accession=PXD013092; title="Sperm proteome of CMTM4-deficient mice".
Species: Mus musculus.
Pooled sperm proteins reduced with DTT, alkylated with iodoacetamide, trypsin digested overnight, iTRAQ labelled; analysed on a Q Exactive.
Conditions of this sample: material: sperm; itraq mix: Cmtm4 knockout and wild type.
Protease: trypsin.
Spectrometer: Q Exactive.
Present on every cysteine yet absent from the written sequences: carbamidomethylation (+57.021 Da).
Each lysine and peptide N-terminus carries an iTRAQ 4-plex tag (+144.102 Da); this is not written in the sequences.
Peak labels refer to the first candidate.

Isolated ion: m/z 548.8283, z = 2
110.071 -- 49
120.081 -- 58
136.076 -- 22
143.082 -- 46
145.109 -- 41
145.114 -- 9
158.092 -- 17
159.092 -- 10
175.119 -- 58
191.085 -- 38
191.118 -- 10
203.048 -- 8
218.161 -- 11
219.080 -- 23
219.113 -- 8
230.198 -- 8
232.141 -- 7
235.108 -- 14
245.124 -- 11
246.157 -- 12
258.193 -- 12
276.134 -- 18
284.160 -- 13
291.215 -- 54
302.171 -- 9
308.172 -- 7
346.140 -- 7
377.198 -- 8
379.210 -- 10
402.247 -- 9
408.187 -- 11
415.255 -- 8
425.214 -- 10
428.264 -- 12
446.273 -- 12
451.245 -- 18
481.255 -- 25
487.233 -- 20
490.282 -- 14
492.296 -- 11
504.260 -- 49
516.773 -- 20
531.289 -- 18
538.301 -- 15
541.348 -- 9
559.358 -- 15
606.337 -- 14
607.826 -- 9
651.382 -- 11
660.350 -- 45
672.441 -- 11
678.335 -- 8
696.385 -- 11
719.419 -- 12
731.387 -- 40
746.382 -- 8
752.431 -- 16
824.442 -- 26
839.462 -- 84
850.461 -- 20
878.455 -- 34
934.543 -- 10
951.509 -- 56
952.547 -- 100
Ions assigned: 839.46 (y7+), 175.12 (y1+), 145.11 (tag ion), 136.08 (Imm-Y), 158.09 (y1-NH3+), 752.43 (y6+), 559.36 (b4+), 538.30 (y4+), 284.16 (internal-STI-H2O), 428.26 (b3-H2O+), 446.27 (b3+), 258.19 (b1+), 651.38 (y5+), 408.19 (y3-NH3+), 245.12 (y2-NH3+), 672.44 (b5+), 425.21 (y3+), 541.35 (b4-H2O+), 302.17 (internal-STI), 230.20 (a1+), 415.26 (internal-STIL)
Suggested sequence: LSTILYSR
Certainty: confident
Other contenders: n/a
Modifications: only the fixed ones
Molecular formula: C47[13C]3H85N12[15N]O14
Monoisotopic mass: 1095.6410 Da
Error: +1.0 ppm
Matched intensity: 29%
Bond coverage: 6 of 7
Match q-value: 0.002
Cleavage: one end was not made by the enzyme
Stretches of unproven order: Y6-S7